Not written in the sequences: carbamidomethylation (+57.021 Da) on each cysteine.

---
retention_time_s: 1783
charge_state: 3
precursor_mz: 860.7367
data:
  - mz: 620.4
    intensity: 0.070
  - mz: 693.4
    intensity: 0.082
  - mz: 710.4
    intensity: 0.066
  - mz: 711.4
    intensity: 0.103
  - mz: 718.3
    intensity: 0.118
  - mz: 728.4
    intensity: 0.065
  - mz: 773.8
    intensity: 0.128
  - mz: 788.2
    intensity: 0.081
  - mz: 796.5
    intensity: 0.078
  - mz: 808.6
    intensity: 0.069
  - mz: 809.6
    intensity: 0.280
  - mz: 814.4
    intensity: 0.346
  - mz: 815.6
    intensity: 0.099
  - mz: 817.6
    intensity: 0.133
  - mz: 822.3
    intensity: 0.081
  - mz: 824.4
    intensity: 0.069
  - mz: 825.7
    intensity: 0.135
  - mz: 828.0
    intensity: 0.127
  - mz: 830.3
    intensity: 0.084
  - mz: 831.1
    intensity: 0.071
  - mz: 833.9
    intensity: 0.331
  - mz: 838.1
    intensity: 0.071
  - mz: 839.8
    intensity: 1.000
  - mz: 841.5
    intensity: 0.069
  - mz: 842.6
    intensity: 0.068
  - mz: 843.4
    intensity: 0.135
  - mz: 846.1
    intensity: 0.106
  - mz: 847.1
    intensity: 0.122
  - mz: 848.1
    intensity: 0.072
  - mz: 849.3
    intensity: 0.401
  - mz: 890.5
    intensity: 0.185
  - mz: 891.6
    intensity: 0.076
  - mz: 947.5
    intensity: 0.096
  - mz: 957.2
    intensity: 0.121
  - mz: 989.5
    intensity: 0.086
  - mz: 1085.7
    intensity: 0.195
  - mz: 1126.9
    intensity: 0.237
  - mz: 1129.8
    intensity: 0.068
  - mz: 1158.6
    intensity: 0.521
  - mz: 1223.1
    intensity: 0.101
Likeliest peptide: none found
Observed mass: 2579.188 Da

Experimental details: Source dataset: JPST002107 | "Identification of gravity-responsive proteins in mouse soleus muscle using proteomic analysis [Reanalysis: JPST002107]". This one is from Mus musculus. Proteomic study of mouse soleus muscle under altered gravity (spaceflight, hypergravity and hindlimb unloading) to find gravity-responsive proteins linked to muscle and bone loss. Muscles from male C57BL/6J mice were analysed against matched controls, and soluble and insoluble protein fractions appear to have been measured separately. Recorded for this sample: strain: C57BL/6J; material: soleus muscle; treatment: hindlimb unloading. The digesting enzyme was trypsin. Spectra were acquired on LTQ Orbitrap Elite. Fragment tolerance: 0.5 m/z.